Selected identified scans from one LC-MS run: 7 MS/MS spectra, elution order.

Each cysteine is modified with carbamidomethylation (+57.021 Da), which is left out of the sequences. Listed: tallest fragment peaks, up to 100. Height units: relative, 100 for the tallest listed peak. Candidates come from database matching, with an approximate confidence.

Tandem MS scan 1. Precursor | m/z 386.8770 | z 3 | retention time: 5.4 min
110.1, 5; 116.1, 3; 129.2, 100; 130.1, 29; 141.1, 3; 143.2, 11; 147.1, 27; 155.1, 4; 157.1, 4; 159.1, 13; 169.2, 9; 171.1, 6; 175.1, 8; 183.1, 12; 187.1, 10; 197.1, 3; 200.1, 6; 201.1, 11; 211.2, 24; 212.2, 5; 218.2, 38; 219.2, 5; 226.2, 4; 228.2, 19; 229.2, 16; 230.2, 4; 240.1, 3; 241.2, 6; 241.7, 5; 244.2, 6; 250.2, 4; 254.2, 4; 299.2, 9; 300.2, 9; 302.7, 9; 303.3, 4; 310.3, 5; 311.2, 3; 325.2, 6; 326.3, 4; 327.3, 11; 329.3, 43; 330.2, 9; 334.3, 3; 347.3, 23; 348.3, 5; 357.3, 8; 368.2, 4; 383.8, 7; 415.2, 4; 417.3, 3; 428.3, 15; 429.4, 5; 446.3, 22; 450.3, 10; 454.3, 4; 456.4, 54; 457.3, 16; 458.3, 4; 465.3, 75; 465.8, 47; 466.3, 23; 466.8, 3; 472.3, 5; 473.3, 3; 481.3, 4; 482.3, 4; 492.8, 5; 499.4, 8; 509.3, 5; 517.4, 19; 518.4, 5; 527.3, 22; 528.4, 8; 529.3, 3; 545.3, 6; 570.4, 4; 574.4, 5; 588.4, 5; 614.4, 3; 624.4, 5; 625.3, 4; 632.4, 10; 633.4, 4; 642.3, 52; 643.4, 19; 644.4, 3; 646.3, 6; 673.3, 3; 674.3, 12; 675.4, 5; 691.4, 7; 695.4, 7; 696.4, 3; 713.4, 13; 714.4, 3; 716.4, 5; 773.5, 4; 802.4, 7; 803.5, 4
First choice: ARVEADAVEAK (very strong, 99%)
PTMs: none
Error: +4.4 ppm
Stretches of unproven order: A1-R2
Peak annotations:
ion	m/z
y1-H2O	129.2
y1	147.1
y2-NH3	201.1
b2-NH3	211.2
y2	218.2
b2	228.2
a3	299.2
b3	327.3
y3-H2O	329.3
y3	347.3
b7++	357.3
y4-H2O or a4	428.3
y4	446.3
b4	456.4
b4 isotope	457.3
y9++	465.8
y5-H2O or a5	499.4
y5	517.4
y5 isotope	518.4
b5	527.3
b5 isotope	528.4
y6	632.4
y6 isotope	633.4
b6	642.3
b6 isotope	643.4
b7	713.4
b7 isotope	714.4

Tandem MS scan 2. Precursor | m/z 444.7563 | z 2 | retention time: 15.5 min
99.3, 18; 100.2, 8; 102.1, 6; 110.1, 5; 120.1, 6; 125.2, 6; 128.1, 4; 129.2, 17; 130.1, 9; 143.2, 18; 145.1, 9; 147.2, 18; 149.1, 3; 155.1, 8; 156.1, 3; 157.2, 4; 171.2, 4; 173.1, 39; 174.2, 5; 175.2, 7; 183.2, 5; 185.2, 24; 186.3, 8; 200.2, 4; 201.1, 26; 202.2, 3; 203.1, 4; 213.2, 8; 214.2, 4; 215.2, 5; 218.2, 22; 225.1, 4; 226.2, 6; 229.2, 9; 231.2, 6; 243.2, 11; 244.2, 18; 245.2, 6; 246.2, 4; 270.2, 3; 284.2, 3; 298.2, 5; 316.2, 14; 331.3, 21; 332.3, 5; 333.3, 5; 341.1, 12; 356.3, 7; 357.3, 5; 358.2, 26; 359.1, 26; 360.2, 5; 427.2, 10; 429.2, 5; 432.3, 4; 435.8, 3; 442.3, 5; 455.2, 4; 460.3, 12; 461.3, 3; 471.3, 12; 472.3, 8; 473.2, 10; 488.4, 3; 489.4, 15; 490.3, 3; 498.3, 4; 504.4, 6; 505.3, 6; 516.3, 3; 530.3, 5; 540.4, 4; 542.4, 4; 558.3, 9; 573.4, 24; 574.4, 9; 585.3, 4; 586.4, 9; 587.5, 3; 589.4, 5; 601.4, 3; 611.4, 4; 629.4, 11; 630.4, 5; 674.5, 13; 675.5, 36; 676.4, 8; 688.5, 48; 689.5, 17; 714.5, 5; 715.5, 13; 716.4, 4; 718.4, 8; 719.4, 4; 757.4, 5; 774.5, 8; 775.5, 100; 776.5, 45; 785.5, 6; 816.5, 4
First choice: LSDLELAK (very strong, 99%)
PTMs: none
Error: +1.9 ppm
Stretches of unproven order: none
Peak annotations:
ion	m/z
y1-H2O	129.2
y1	147.2
a2	173.1
b2-H2O	183.2
y2-H2O	200.2
b2	201.1
y2	218.2
b3-H2O	298.2
b3	316.2
y3	331.3
y4-H2O	442.3
y4	460.3
y4 isotope	461.3
b5-H2O	540.4
b5	558.3
y5	573.4
y5 isotope	574.4
y6	688.5
y6 isotope	689.5
y7-H2O	757.4
y7	775.5
y7 isotope	776.5

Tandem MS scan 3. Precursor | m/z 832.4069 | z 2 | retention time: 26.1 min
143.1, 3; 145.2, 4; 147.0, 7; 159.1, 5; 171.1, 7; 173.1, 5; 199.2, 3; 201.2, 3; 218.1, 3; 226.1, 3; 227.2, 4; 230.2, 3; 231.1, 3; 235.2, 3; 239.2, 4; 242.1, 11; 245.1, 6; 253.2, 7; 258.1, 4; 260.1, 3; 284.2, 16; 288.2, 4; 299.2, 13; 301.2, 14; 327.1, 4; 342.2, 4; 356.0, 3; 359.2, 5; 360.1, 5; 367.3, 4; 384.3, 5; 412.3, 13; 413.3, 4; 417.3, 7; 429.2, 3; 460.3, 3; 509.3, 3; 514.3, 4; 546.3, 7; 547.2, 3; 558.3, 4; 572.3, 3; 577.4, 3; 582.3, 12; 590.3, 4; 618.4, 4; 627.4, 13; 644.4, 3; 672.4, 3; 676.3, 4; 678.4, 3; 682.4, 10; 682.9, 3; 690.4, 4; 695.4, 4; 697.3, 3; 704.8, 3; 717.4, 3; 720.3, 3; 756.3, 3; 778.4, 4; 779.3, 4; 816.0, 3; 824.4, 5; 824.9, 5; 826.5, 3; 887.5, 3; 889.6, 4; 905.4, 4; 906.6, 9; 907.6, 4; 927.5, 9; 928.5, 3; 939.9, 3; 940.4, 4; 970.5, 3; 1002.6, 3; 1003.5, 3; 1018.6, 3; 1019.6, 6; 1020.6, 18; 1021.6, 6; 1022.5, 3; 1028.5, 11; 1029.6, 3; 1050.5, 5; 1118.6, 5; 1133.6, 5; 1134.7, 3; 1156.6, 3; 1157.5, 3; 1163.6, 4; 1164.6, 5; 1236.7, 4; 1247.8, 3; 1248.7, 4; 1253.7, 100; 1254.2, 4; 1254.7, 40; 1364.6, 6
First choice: TADENLNSETESLLK (strong, 90%)
PTMs: none
Error: +2.7 ppm
Stretches of unproven order: T1-A2, S8-E9, T10-E11, S12-K15
Peak annotations:
ion	m/z
a2	145.2
b2	173.1
y2-H2O	242.1
b3	288.2
b4	417.3
y4	460.3
b5-NH3	514.3
b6-NH3	627.4
b6	644.4
y6-H2O	672.4
y6	690.4
y8	906.6
y8 isotope	907.6
y9-H2O	1002.6
y9	1020.6
y9 isotope	1021.6
y10	1133.6
y10 isotope	1134.7
y11	1247.8

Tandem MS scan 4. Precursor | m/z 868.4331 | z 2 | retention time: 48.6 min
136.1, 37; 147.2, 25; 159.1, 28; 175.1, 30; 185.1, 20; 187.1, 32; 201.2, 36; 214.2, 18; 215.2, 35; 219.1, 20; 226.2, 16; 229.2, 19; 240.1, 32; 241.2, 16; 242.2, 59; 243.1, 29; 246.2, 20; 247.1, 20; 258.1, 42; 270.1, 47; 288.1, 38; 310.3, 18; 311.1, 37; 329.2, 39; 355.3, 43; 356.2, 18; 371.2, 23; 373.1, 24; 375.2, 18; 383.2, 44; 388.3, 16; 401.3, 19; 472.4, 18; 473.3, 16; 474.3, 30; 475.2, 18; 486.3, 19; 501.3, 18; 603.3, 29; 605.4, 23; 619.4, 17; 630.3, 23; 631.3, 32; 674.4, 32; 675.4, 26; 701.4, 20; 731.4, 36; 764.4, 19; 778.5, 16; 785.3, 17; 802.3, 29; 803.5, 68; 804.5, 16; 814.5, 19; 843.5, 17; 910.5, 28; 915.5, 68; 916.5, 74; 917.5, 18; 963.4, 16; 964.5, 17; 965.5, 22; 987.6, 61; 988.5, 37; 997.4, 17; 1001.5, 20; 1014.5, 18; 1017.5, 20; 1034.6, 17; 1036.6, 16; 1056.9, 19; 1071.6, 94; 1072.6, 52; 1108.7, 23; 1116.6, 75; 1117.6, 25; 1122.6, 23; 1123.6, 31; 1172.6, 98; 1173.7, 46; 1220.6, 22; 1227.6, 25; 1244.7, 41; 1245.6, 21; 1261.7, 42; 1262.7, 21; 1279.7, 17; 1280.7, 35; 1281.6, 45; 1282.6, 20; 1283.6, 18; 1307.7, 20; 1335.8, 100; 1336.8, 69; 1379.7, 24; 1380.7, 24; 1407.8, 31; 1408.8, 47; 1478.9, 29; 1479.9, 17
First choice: EASIYTGVTIAEYYR (very strong, 99%)
PTMs: none
Error: +3.0 ppm
Stretches of unproven order: E1-A2
Peak annotations:
ion	m/z
imm. Y	136.1
y1	175.1
b2	201.2
b3-H2O	270.1
b3	288.1
b4-H2O	383.2
b4	401.3
y3	501.3
y4	630.3
y5	701.4
b8-H2O	803.5
b8-H2O isotope	804.5
y6	814.5
y7	915.5
y8	1014.5
b10-H2O	1017.5
y9	1071.6
y9 isotope	1072.6
y10	1172.6
y10 isotope	1173.7
y11	1335.8
y11 isotope	1336.8
b13-H2O	1380.7

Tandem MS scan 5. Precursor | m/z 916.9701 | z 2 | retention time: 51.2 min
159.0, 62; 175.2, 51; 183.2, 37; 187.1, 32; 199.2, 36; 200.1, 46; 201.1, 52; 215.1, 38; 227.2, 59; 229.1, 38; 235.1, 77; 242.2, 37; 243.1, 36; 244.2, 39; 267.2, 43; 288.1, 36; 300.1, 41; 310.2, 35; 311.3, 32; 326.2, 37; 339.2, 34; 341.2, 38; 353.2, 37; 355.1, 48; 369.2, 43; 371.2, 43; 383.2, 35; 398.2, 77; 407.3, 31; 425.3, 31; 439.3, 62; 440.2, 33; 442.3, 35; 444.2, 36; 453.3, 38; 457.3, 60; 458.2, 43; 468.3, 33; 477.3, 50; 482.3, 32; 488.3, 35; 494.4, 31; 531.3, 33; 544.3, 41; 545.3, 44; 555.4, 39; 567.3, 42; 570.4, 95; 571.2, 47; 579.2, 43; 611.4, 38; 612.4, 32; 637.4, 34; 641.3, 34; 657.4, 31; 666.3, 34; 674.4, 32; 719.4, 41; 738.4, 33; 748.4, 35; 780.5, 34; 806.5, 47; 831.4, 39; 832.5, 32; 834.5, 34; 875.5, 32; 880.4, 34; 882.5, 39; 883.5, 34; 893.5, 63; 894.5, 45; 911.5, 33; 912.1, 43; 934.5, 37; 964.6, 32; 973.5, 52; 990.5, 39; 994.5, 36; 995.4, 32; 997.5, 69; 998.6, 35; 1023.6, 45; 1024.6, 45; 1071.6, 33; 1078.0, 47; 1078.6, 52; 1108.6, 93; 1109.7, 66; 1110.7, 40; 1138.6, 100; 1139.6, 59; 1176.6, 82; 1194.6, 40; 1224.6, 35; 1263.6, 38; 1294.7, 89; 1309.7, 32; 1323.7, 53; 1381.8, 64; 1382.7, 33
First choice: LGISAQPLLENSLDDFT (strong, 90%)
PTMs: none
Error: +2.9 ppm
Stretches of unproven order: L1-S4, P7-L8, E10-D15, F16-T17
Peak annotations:
ion	m/z
y2	267.2
b4	371.2
b5	442.3
b6	570.4
b6 isotope	571.2
b8	780.5
b9	893.5
b9 isotope	894.5
y11	1263.6

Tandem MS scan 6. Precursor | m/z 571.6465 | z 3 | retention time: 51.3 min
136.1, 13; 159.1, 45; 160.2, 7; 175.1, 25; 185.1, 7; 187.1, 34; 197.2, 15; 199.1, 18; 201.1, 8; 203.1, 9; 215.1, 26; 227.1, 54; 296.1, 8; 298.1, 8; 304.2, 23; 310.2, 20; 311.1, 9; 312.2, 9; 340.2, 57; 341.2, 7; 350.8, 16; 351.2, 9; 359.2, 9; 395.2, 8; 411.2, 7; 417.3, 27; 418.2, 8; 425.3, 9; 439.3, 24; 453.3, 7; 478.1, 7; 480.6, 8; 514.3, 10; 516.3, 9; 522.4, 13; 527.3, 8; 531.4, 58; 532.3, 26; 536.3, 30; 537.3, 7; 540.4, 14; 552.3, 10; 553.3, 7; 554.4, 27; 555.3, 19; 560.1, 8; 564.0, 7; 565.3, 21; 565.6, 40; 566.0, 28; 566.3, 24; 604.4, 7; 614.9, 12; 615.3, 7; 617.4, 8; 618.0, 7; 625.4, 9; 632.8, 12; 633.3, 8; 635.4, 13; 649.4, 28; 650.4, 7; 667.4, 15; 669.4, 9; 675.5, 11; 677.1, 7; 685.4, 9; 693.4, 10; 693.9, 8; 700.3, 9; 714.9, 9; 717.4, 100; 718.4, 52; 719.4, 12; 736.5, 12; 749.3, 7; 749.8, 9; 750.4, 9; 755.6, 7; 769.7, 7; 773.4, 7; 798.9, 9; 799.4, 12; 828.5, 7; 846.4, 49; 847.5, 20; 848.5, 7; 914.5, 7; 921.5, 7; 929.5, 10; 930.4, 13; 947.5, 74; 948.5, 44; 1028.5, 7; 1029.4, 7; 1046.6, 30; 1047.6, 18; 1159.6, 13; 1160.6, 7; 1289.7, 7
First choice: LTIPEIVTEWNIER (very strong, 99%)
PTMs: none
Error: +1.9 ppm
Stretches of unproven order: L1-T2
Peak annotations:
ion	m/z
imm. W	159.1
y1	175.1
a2	187.1
b2-H2O	197.2
b2	215.1
y2	304.2
b3-H2O	310.2
y3	417.3
y3 isotope	418.2
b4	425.3
y4-NH3	514.3
y4	531.4
y4 isotope	532.3
b5-H2O	536.3
b5-H2O isotope	537.3
b5	554.4
precursor-H2O+++	565.6
b6	667.4
y11++	693.4
y5-NH3	700.3
y5	717.4
y5 isotope	718.4
y12++	749.8
y6-H2O	828.5
y6	846.4
y6 isotope	847.5
y7-H2O	929.5
y7	947.5
y7 isotope	948.5
y8	1046.6
y8 isotope	1047.6
y9	1159.6
y9 isotope	1160.6

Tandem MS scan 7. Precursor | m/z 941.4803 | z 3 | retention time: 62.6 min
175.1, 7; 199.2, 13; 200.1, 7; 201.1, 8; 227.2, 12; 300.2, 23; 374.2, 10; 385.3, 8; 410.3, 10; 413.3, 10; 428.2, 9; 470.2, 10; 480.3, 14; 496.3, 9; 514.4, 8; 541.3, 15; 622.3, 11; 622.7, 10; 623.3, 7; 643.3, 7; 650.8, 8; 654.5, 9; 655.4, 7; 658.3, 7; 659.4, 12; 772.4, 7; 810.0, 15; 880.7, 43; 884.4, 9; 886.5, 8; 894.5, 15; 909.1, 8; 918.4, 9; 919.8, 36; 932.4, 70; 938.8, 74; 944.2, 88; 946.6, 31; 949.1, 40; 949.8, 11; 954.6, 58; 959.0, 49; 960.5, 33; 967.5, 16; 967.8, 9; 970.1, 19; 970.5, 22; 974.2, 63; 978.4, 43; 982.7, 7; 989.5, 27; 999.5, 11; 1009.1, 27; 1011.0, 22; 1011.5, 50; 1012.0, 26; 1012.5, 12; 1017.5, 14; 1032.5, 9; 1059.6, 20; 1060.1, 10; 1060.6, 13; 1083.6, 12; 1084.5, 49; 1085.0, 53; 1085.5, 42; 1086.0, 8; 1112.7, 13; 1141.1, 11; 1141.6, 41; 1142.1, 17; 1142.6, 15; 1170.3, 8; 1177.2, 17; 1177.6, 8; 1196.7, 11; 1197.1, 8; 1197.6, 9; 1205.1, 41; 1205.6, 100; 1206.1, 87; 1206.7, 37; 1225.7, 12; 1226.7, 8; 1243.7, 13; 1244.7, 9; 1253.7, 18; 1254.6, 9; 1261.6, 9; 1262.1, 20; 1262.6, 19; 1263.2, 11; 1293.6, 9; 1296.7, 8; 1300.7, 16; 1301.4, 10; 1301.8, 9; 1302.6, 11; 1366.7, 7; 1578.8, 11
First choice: IANPEMTIVAVGGDGDGLGIGAGHFVAAGR (strong, 90%)
PTMs: none
Error: +0.3 ppm
Stretches of unproven order: I1-N3, E5-M6, T7-G12, D14-G17, I20-V26, A27-G29
Peak annotations:
ion	m/z
y1	175.1
y4	374.2
y26+++	810.0
b19++	884.4
b21-H2O++	960.5
y24++	1084.5
y12	1112.7
b12	1196.7
y13	1225.7
y13 isotope	1226.7
b13	1253.7
b13 isotope	1254.6
y27++	1262.6

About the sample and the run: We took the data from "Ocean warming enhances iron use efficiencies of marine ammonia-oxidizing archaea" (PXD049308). The origin of the sample is Nitrosopumilus maritimus SCM1. The study asks how growth temperature and iron availability interact to shape iron requirements and iron use efficiency in the marine ammonia-oxidizing archaeon Nitrosopumilus maritimus SCM1. Cultures were grown at 23, 27 and 32 °C under low-iron (250 nM) and high-iron (1.25 µM) conditions, and whole-cell proteomes were compared. Sample details: strain: SCM1; material: whole cells; medium: trace metal clean medium with 1 mM ammonia. Enzymatic digestion was performed using trypsin. Data acquired on Orbitrap Fusion. Fragment masses are of low resolution, good to about 0.5 m/z.